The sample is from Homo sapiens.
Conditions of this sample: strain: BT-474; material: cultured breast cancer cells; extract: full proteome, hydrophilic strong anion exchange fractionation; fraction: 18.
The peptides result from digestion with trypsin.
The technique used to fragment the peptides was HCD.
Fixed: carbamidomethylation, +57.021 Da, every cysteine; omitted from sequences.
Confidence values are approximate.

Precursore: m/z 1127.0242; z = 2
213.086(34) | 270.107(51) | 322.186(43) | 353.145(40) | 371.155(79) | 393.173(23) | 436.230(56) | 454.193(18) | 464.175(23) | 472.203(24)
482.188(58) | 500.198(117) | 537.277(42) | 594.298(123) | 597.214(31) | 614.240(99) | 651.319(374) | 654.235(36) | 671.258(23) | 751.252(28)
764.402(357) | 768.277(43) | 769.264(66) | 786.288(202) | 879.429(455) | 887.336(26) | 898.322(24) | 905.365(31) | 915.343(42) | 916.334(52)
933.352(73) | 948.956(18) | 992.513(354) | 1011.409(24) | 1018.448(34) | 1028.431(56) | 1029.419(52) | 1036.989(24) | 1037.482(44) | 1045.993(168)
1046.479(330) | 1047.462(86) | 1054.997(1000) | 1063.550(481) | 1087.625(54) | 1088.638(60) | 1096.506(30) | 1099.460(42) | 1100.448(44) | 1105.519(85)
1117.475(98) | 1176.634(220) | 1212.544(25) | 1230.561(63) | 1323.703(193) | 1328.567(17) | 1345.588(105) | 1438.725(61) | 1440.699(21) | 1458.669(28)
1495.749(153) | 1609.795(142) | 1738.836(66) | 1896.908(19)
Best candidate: (carb)-TPDGTENGDFLALDLGGTNFR, 99%
Formula: C96H145N27O36
Matched intensity: 73%
Bonds covered: 17 of 20
Fragment ions: 213.086 [int PD] | 270.107 [int PDG] | 322.186 [y(2)] | 371.155 [int PDGT] | 436.230 [y(3)] | 500.198 [int PDGTE] | 537.277 [y(4)] | 594.298 [y(5)] | 614.240 [int PDGTEN] | 651.319 [y(6)] | 764.402 [y(7)] | 879.429 [y(8)] | 948.956 [y(18)++] | 992.513 [y(9)] | 1045.993 [y(20)-H2O++] | 1046.479 [y(20)-NH3++] | 1054.997 [y(20)++] | 1063.550 [y(10)] | 1176.634 [y(11)] | 1323.703 [y(12)] | 1438.725 [y(13)] | 1495.749 [y(14)] | 1609.795 [y(15)] | 1738.836 [y(16)] | 1896.908 [y(18)]